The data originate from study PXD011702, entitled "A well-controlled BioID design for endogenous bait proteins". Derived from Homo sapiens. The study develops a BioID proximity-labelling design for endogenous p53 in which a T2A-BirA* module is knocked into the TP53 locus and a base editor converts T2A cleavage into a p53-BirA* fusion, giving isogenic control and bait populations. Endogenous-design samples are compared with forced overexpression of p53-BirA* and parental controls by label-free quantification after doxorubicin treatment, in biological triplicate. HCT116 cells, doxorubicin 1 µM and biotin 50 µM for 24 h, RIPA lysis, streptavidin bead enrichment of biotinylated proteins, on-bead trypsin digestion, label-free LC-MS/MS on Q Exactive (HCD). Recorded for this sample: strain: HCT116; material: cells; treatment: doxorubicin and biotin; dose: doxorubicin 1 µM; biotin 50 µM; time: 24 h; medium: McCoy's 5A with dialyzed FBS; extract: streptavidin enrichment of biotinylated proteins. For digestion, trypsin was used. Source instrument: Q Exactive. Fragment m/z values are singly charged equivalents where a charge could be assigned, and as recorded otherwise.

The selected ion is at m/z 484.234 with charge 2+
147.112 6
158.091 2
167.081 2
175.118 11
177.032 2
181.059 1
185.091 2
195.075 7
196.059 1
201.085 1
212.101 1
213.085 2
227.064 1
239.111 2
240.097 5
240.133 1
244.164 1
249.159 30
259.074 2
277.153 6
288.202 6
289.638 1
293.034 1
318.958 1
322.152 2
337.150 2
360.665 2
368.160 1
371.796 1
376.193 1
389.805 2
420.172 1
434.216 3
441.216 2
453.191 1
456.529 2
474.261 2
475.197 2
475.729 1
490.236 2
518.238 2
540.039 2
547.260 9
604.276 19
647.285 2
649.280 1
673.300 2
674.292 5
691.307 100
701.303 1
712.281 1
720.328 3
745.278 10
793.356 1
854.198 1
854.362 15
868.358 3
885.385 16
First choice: IYSGGGGGGSR
Confidence: high, 99%
Calculated monoisotopic mass: 966.4519 Da
Intensity explained: 65%
Cleavages seen: 8 of 10
Precursor neutral mass: 966.453 Da
Cleavage: one end was not made by the enzyme
Fragment annotation: y1 at 175.118, y4 at 376.193, y6 at 490.236, y7 at 547.260, y8 at 604.276, y9 at 691.307, y10 at 854.362, b2 at 277.153, b8 at 649.280, b10 at 793.356, y1-NH3 at 158.091, y9-H2O at 673.300, y9-NH3 at 674.292, y9-H2O++ at 337.150, a2 at 249.159